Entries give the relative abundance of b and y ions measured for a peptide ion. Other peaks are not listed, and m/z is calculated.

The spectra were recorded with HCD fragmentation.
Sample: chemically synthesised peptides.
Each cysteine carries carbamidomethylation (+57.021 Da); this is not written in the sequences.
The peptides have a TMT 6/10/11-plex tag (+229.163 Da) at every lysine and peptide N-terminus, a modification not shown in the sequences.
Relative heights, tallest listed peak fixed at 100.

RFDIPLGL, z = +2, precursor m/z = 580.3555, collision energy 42
	132.1019; 19 = y1
	189.1234; 19 = y2
	302.2074; 4 = y3
	381.2290; 26 = b4^2
	386.2713; 11 = b1
	399.2602; 15 = y4
	429.7554; 96 = b5^2
	486.2974; 15 = b6^2
	514.8082; 7 = b7^2
	533.3397; 4 = b2
	648.3667; 100 = b3
	761.4507; 19 = b4

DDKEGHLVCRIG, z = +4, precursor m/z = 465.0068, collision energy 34
	302.6654; 1 = y5^2
	345.1971; 10 = b1
	359.2074; 2 = y6^2
	380.8732; 19 = b6^3
	409.2446; 11 = b3^2
	418.5679; 5 = b7^3
	427.7369; 4 = y7^2
	451.5907; 2 = b8^3
	456.2476; 4 = y8^2
	466.6010; 2 = y10^3
	473.7659; 27 = b4^2
	502.2767; 100 = b5^2
	504.9433; 3 = y11^3
	505.2551; 40 = y4
	570.8061; 62 = b6^2
	604.3235; 53 = y5
	627.3481; 3 = b7^2
	676.8824; 1 = b8^2
	717.4076; 24 = y6

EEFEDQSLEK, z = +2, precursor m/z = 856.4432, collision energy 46
	359.2128; 100 = b1
	376.2757; 54 = y1
	488.2554; 92 = b2
	505.3183; 15 = y2
	618.4024; 7 = y3
	635.3238; 29 = b3
	705.4344; 7 = y4
	764.3664; 19 = b4
	879.3934; 56 = b5
	1007.4519; 10 = b6
	1094.4840; 4 = b7

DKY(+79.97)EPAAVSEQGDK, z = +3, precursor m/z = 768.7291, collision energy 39
	338.6950; 2 = y4^2
	345.1971; 21 = b1
	351.7312; 4 = b2^2
	376.2757; 65 = y1
	446.7323; 2 = y6^2
	473.2460; 8 = b3^2
	491.3027; 11 = y2
	537.7673; 54 = b4^2
	548.3242; 53 = y3
	586.2936; 27 = b5^2
	615.8300; 2 = y10^2
	621.8123; 100 = b6^2
	657.3308; 94 = b7^2
	676.3827; 31 = y4
	702.4550; 2 = b2
	706.8650; 31 = b8^2
	750.3810; 7 = b9^2
	805.4253; 17 = y5
	814.9023; 9 = b10^2
	878.9316; 4 = b11^2
	892.4573; 52 = y6
	945.4847; 2 = b3
	964.9558; 3 = b13^2
	980.4951; 3 = y13^2
	991.5258; 13 = y7
	1062.5629; 8 = y8
	1074.5273; 10 = b4
	1230.6527; 6 = y10
	1242.6172; 3 = b6
	1313.6543; 2 = b7

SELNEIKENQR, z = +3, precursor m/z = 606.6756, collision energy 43
	175.1190; 100 = y1
	303.1775; 21 = y2
	317.2022; 41 = b1
	417.2205; 42 = y3
	446.2448; 92 = b2
	452.2641; 5 = y5^2
	508.8062; 12 = y6^2
	546.2631; 14 = y4
	559.3289; 38 = b3
	573.3275; 2 = y7^2
	630.3489; 6 = y8^2
	636.8818; 12 = b7^2
	673.3718; 35 = b4
	686.8909; 6 = y9^2
	701.4031; 6 = b8^2
	751.4122; 2 = y10^2
	758.4246; 5 = b9^2
	802.4144; 37 = b5
	822.4539; 10 = b10^2
	903.5209; 6 = y5
	915.4985; 10 = b6
	1016.6050; 3 = y6
	1145.6476; 2 = y7
	1259.6906; 2 = y8

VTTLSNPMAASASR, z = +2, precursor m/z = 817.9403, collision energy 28
	175.1190; 23 = y1
	262.1510; 5 = y2
	329.2386; 100 = b1
	333.1881; 4 = y3
	420.2201; 9 = y4
	430.2863; 30 = b2
	491.2572; 7 = y5
	531.3340; 31 = b3
	562.2944; 9 = y6
	644.4180; 26 = b4
	731.4501; 23 = b5
	790.3876; 48 = y8
	845.4930; 51 = b6
	904.4305; 21 = y9
	991.4626; 39 = y10
	1073.5863; 6 = b8
	1104.5466; 15 = y11
	1144.6234; 10 = b9
	1205.5942; 19 = y12
	1215.6605; 6 = b10
	1306.6420; 55 = y13
	1460.7616; 5 = b13

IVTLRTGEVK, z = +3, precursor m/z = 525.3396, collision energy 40
	343.2543; 46 = b1
	376.2757; 100 = y1
	406.7814; 29 = b5^2
	442.3227; 39 = b2
	457.3052; 4 = b6^2
	459.7821; 4 = y6^2
	475.3441; 79 = y2
	516.3242; 5 = y7^2
	543.3704; 66 = b3
	550.3373; 29 = b8^2
	566.8480; 15 = y8^2
	604.3867; 13 = y3
	616.3822; 45 = y9^2
	656.4544; 19 = b4
	661.4082; 44 = y4
	762.4559; 49 = y5

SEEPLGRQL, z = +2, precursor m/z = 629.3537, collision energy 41
	132.1019; 3 = y1
	260.1605; 4 = y2
	317.2022; 14 = b1
	416.2616; 3 = y3
	446.2448; 33 = b2
	473.2831; 6 = y4
	499.7770; 15 = b7^2
	563.8063; 2 = b8^2
	575.2874; 100 = b3
	586.3671; 1 = y5
	672.3402; 20 = b4
	683.4199; 45 = y6
	785.4243; 20 = b5
	812.4625; 11 = y7
	842.4457; 16 = b6
	941.5051; 6 = y8

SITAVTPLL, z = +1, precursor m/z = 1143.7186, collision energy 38
	245.1860; 3 = y2
	317.2022; 40 = b1
	342.2387; 6 = y3
	430.2863; 33 = b2
	443.2864; 2 = y4
	531.3340; 64 = b3
	602.3711; 100 = b4
	701.4395; 44 = b5
	802.4872; 15 = b6

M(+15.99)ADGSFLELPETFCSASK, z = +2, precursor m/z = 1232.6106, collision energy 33
	376.2757; 25 = y1
	377.2056; 17 = b1
	448.2427; 7 = b2
	463.3078; 29 = y2
	534.3448; 13 = y3
	563.2697; 37 = b3
	620.2911; 4 = b4
	621.3769; 18 = y4
	628.3131; 3 = y9^2
	684.8552; 2 = y10^2
	707.3232; 9 = b5
	781.4075; 23 = y5
	854.3916; 12 = b6
	928.4760; 16 = y6
	967.4756; 14 = b7
	1029.5237; 19 = y7
	1096.5182; 30 = b8
	1158.5663; 5 = y8
	1209.6023; 34 = b9
	1255.6190; 100 = y9
	1368.7031; 23 = y10
	1435.6976; 2 = b11
	1497.7456; 11 = y11
	1610.8297; 5 = y12
	1901.9517; 4 = y15

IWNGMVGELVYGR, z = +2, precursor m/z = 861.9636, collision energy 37
	175.1190; 29 = y1
	232.1404; 11 = y2
	343.2543; 100 = b1
	395.2037; 19 = y3
	494.2722; 19 = y4
	529.3336; 25 = b2
	607.3562; 34 = y5
	643.3765; 20 = b3
	700.3979; 28 = b4
	736.3988; 4 = y6
	793.4203; 23 = y7
	831.4385; 44 = b5
	892.4887; 16 = y8
	930.5069; 21 = b6
	987.5283; 13 = b7
	1023.5292; 10 = y9
	1080.5507; 33 = y10
	1116.5709; 48 = b8
	1194.5936; 39 = y11
	1229.6550; 24 = b9
	1328.7234; 12 = b10
	1380.6729; 87 = y12
	1491.7867; 2 = b11